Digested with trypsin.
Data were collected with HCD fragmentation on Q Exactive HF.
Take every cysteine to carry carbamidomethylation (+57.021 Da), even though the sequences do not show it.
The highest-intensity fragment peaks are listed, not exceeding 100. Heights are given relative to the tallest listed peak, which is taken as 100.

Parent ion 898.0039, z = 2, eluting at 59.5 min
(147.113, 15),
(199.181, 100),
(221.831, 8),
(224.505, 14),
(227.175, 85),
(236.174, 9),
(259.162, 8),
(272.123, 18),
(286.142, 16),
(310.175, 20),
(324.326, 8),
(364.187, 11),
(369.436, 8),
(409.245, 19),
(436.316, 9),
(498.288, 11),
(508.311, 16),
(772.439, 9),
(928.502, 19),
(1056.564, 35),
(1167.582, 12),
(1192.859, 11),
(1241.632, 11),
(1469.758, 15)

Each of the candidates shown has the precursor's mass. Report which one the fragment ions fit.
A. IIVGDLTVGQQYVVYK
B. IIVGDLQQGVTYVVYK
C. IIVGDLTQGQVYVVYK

B
Counting the matched b and y ions gives 7 for A, 10 for B and 7 for C.

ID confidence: 99%
Identified fragments: y_1 147.113 | y_2 310.175 | y_3 409.245 | y_4 508.311 | y_6 772.439 | y_8 928.502 | y_9 1056.564 | y_13 1469.758 | b_2 227.175 | b_5 498.288 | y_10-NH3 1167.582 | a_2 199.181 | internal-VGD 272.123 | internal-VTY 364.187